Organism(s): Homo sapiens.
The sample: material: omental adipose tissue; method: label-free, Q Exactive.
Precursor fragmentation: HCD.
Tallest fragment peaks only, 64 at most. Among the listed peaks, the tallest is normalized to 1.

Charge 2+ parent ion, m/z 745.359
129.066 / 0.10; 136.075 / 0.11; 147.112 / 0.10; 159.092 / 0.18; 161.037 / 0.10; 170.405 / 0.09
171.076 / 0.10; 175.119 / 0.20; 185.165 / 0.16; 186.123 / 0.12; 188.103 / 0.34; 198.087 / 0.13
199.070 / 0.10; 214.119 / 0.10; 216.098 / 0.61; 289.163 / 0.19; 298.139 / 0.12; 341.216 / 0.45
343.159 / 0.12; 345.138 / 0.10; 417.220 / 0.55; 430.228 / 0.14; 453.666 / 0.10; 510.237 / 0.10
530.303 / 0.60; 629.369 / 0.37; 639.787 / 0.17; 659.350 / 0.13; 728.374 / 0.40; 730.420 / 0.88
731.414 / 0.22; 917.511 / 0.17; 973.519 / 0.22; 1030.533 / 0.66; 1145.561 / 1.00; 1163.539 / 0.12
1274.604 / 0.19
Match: NTEN[Deamidated]GGWTVIQNR, probability 0.99
Modifications: deamidation on N4 | Calculated monoisotopic mass: 1488.6957 Da | Intensity explained: 71% | Bonds covered: 10 of 12 | From protein: Fibrinogen beta chain (FGB, P02675) | Precursor neutral mass: 1488.703 Da
Peak assignments: {"175.119": "y1", "289.163": "y2", "417.220": "y3", "530.303": "y4", "629.369": "y5", "730.420": "y6", "973.519": "y8", "1030.533": "y9", "1145.561": "y10", "1274.604": "y11", "216.098": "b2", "345.138": "b3", "198.087": "b2-H2O", "199.070": "b2-NH3", "188.103": "a2", "341.216": "internal VIQ", "159.092": "immonium W"}